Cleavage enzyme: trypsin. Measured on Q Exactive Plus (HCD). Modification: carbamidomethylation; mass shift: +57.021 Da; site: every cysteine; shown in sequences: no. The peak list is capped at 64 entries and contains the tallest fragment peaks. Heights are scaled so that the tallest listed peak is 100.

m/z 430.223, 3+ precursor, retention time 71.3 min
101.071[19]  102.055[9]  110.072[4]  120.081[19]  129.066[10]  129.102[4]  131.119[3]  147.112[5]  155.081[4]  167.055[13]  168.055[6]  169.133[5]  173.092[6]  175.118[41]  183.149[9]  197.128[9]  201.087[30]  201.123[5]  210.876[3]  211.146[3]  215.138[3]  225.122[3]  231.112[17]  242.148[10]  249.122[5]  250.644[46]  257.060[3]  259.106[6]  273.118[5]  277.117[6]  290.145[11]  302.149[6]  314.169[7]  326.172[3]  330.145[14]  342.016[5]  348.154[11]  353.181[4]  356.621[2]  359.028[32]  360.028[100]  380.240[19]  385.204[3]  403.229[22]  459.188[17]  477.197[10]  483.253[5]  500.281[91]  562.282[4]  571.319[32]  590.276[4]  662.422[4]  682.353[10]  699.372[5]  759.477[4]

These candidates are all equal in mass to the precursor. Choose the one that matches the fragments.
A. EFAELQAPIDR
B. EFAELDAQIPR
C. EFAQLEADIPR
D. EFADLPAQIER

The answer is A.

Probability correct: 99%
What each peak is: y4 (500.281); y4^2 (250.644); y1 (175.118); y5 (571.319); internal AE (201.087); y3 (403.229); imm. Q (101.071); imm. F (120.081); b4-H2O (459.188); b3-H2O (330.145); y2 (290.145); b3 (348.154); b4 (477.197); internal LQ (242.148); y6-NH3 (682.353); a1 (102.055); internal AEL (314.169); b2-H2O (259.106); b2 (277.117); internal AE-CO (173.092); a2 (249.122); y6 (699.372); y2-NH3 (273.118); y4-NH3 (483.253); b5 (590.276); a5 (562.282); internal PID (326.172)